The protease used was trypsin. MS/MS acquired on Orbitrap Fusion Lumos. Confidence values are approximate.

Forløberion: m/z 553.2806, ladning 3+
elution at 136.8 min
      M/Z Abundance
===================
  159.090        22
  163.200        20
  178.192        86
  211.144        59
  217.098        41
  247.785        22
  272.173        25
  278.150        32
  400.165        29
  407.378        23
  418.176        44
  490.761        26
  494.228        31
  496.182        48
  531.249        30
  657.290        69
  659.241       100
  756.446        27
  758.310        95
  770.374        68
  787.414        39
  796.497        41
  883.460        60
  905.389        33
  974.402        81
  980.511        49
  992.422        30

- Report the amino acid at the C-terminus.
  Lysine, written K.

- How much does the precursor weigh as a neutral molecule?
  1656.820 Da = 3 × (m/z − 1.00728).

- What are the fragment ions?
  278.15: y2 +MK, 494.23: y4 +SE, 657.29: y5 +Y, 770.37: y6 +I, 883.46: y7 +L, 980.51: y8 +P, 490.76: y8 2+, 418.18: b4, 400.17: b4-H2O

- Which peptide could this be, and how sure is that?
  AC(+57.02)SVIFPLIYSEMK
Confidence in the match: 0.99

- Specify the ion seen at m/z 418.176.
  m/z 418.176 is labelled b4, which refers to the first 4 residues (ACSV), charge 1+.

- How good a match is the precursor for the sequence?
  Calc. m/z 553.2825, error -3.4 ppm.

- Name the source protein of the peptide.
  Squalene monooxygenase (SQLE, Q14534), residues 557 to 570.

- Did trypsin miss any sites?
  No missed sites.